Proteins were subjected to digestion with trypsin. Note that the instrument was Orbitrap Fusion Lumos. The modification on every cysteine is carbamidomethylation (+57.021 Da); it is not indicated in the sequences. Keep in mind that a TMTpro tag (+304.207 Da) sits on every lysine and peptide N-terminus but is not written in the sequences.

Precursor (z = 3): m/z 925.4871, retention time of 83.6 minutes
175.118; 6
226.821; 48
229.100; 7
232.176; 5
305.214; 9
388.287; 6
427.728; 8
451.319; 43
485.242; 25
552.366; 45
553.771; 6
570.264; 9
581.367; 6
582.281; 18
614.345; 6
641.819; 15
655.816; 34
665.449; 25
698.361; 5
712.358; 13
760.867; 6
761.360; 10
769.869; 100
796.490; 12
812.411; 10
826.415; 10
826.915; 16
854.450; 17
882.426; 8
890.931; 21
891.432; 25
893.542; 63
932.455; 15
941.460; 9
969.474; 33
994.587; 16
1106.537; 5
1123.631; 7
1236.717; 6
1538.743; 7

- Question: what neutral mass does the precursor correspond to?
  Using (m/z − 1.00728) × 3, the mass is 2773.439 Da.

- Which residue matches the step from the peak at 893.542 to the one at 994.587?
  Difference 101.045, in line with threonine (T) (residue mass 101.048).

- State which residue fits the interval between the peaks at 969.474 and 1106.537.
  It works out to 137.063, which fits histidine (H) (residue mass 137.059).

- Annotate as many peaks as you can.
  451.319 → y1+
552.366 → y2+
665.449 → y3+
796.490 → y4+
893.542 → y5+
994.587 → y6+
1123.631 → y7+
1236.717 → y8+
854.450 → b4+
427.728 → b4++
969.474 → b5+
485.242 → b5++
1106.537 → b6+
553.771 → b6++
582.281 → b7++
655.816 → b8++
712.358 → b9++
1538.743 → b10+
769.869 → b10++
826.415 → b11++
890.931 → b12++
941.460 → b13++
760.867 → b10-H2O++
761.360 → b10-NH3++
882.426 → b12-NH3++
932.455 → b13-H2O++
229.100 → internal PM
305.214 → intact tag
826.915 → b11++ isotope
891.432 → b12++ isotope

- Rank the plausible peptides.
  RFMDDHGFLDIETPMLTK - 99%